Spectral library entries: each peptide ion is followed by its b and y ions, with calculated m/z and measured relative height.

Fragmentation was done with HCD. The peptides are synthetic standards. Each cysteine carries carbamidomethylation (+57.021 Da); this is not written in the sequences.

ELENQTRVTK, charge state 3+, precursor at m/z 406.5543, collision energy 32
147.113		100.0 [y1]
243.134		9.2 [b2]
248.160		53.6 [y2]
252.169		11.9 [y4++]
302.692		27.7 [y5++]
347.229		12.1 [y3]
366.722		31.6 [y6++]
423.743		87.6 [y7++]
488.265		67.9 [y8++]
503.330		20.5 [y4]
536.275		5.1 [b9++]
544.807		5.6 [y9++]
604.378		80.1 [y5]
732.436		36.1 [y6]
846.479		13.1 [y7]

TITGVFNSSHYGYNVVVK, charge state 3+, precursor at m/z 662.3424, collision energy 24
147.113		1.3 [y1]
173.128		0.1 [y3++]
215.139		23.4 [b2]
246.181		2.5 [y2]
316.187		3.6 [b3]
345.250		1.1 [y3]
373.208		0.8 [b4]
444.318		0.3 [y4]
472.277		0.7 [b5]
522.759		0.1 [b10++]
539.788		0.6 [y9++]
558.361		0.4 [y5]
583.304		0.4 [y10++]
619.345		0.1 [b6]
626.820		0.8 [y11++]
683.841		3.1 [y12++]
714.333		1.4 [b13++]
721.424		0.4 [y6]
757.375		14.3 [y13++]
771.355		0.2 [b14++]
778.446		1.5 [y7]
806.910		4.0 [y14++]
820.420		0.1 [b8]
820.889		0.1 [b15++]
835.420		16.7 [y15++]
885.944		100.0 [y16++]
941.509		1.6 [y8]
942.486		0.9 [y17++]
1078.568		0.6 [y9]
1165.600		0.5 [y10]
1252.632		0.5 [y11]
1366.675		0.3 [y12]
1427.659		0.4 [b13]
1513.743		0.1 [y13]

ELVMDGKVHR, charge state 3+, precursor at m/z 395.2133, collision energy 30
156.593		0.5 [y2++]
175.119		24.5 [y1]
206.127		0.8 [y3++]
243.134		5.4 [b2]
270.174		3.6 [y4++]
298.685		52.3 [y5++]
312.178		21.3 [y2]
342.202		0.5 [b3]
356.198		62.2 [y6++]
411.246		39.2 [y3]
421.719		100.0 [y7++]
471.253		33.6 [y8++]
527.795		1.1 [y9++]
539.341		4.8 [y4]
596.363		27.2 [y5]
711.390		44.6 [y6]
842.430		9.4 [y7]

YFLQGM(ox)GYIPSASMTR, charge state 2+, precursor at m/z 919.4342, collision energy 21
175.119		4.3 [y1]
276.167		2.5 [y2]
311.139		14.1 [b2]
424.223		5.7 [b3]
494.239		5.4 [y4]
552.282		8.4 [b4]
565.276		2.2 [y5]
707.826		17.4 [y13++]
749.361		100.0 [y7]
756.339		5.0 [b6]
764.368		28.5 [y14++]
813.360		2.5 [b7]
837.903		3.9 [y15++]
862.445		17.8 [y8]
976.423		11.9 [b8]
1025.508		9.3 [y9]
1082.530		18.4 [y10]
1089.507		40.3 [b9]
1229.565		7.6 [y11]
1286.587		27.1 [y12]
1344.629		3.5 [b12]
1414.645		9.1 [y13]
1527.729		2.8 [y14]

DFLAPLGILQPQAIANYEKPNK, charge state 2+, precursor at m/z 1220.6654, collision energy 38
147.113		2.1 [y1]
261.156		12.4 [y2]
263.103		100.0 [b2]
358.208		42.5 [y3]
376.187		52.1 [b3]
447.224		11.7 [b4]
486.303		21.1 [y4]
544.277		3.7 [b5]
615.346		9.5 [y5]
657.361		1.5 [b6]
686.865		1.8 [y12++]
714.382		8.9 [b7]
778.409		10.1 [y6]
827.466		4.3 [b8]
892.452		9.3 [y7]
940.550		1.7 [b9]
963.489		13.7 [y8]
1076.573		6.4 [y9]
1147.611		5.6 [y10]
1147.613		5.6 [b21++]
1275.669		1.5 [y11]
1372.722		39.4 [y12]
1500.781		2.9 [y13]
1613.865		6.0 [y14]
1994.107		2.1 [y18]

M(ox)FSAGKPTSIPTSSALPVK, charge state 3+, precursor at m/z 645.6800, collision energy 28
147.113		7.0 [y1]
246.181		0.8 [y2]
295.111		22.4 [b2]
343.234		22.3 [y3]
382.143		6.3 [b3]
418.702		1.0 [b8++]
450.263		84.4 [y9++]
456.318		2.4 [y4]
462.218		8.2 [b9++]
506.806		2.7 [y10++]
518.760		4.2 [b10++]
527.355		2.4 [y5]
614.387		6.0 [y6]
638.297		4.5 [b6]
649.372		2.5 [y13++]
701.419		21.6 [y7]
735.349		0.7 [b7]
741.930		3.8 [y15++]
777.448		6.6 [y16++]
802.467		20.7 [y8]
820.965		20.2 [y17++]
836.397		2.0 [b8]
894.499		5.2 [y18++]
899.520		100.0 [y9]
923.429		18.0 [b9]
1012.604		2.3 [y10]
1036.513		20.3 [b10]
1099.636		1.9 [y11]
1297.736		7.6 [y13]

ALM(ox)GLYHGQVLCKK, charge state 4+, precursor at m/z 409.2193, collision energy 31
147.113		35.6 [y1]
185.128		31.9 [b2]
274.665		4.6 [y4++]
275.208		30.9 [y2]
323.848		5.5 [y8+++]
389.185		6.5 [b4]
415.897		16.7 [y10+++]
416.739		11.5 [y7++]
435.238		72.5 [y3]
485.269		53.7 [y8++]
548.323		56.7 [y4]
566.800		100.0 [y9++]
623.342		27.0 [y10++]
647.391		29.7 [y5]
651.853		37.0 [y11++]
725.371		4.5 [y12++]
775.449		4.7 [y6]
832.471		58.2 [y7]
969.530		5.1 [y8]

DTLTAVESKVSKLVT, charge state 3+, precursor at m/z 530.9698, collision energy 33
120.066		14.7 [y1]
217.082		73.0 [b2]
219.134		23.8 [y2]
323.710		0.8 [y6++]
330.166		5.4 [b3]
332.218		2.2 [y3]
387.758		1.8 [y7++]
431.214		5.7 [b4]
431.274		9.5 [y8++]
460.313		4.9 [y4]
495.795		9.8 [y9++]
502.251		0.9 [b5]
545.329		31.3 [y10++]
547.345		12.7 [y5]
580.848		47.5 [y11++]
601.319		1.7 [b6]
630.346		1.6 [b12++]
631.372		100.0 [y12++]
646.413		11.2 [y6]
687.914		41.7 [y13++]
774.508		5.1 [y7]
861.540		14.1 [y8]
990.583		14.8 [y9]
1089.651		6.2 [y10]
1160.688		3.0 [y11]

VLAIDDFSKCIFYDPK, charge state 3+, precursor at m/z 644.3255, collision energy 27
147.113		2.1 [y1]
213.160		34.0 [b2]
244.166		64.1 [y2]
284.197		9.5 [b3]
359.193		2.6 [y3]
397.281		1.1 [b4]
512.308		0.5 [b5]
522.256		2.4 [y4]
535.771		0.5 [y8++]
575.284		0.7 [b10++]
627.335		0.3 [b6]
631.826		0.3 [b11++]
652.821		3.0 [y10++]
669.324		5.3 [y5]
710.334		4.6 [y11++]
767.848		14.9 [y12++]
782.408		1.2 [y6]
824.390		16.7 [y13++]
859.908		100.0 [y14++]
916.450		18.5 [y15++]
942.439		4.1 [y7]
989.530		0.5 [b9]
1070.534		1.5 [y8]
1149.561		1.2 [b10]
1157.566		2.5 [y9]
1262.645		0.9 [b11]
1304.634		0.9 [y10]
1419.661		0.6 [y11]
1534.688		0.8 [y12]

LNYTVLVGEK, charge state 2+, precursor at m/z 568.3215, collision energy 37
147.113		28.3 [y1]
228.134		87.3 [b2]
276.155		12.8 [y2]
333.177		100.0 [y3]
391.198		8.0 [b3]
432.245		79.4 [y4]
545.329		73.7 [y5]
591.314		5.6 [b5]
644.398		60.2 [y6]
745.445		60.9 [y7]
908.509		49.9 [y8]
1022.552		17.7 [y9]

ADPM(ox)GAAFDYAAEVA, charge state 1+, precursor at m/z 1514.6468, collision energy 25
488.181		9.9 [b5]
559.218		45.9 [b6]
630.255		59.1 [b7]
777.324		72.1 [b8]
892.351		45.0 [b9]
1055.414		98.7 [b10]
1126.451		100.0 [b11]
1197.488		83.0 [b12]
1326.531		93.4 [b13]
1328.583		63.0 [y13]
1425.599		68.1 [b14]

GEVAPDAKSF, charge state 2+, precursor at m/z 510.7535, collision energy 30
166.086		9.7 [y1]
187.071		54.3 [b2]
253.118		3.1 [y2]
286.140		79.3 [b3]
332.669		52.0 [y6++]
357.177		15.2 [b4]
368.187		8.9 [y7++]
381.213		10.9 [y3]
452.250		16.6 [y4]
454.230		2.1 [b5]
567.277		7.1 [y5]
664.330		100.0 [y6]
735.367		35.1 [y7]
834.436		9.7 [y8]
855.421		2.6 [b9]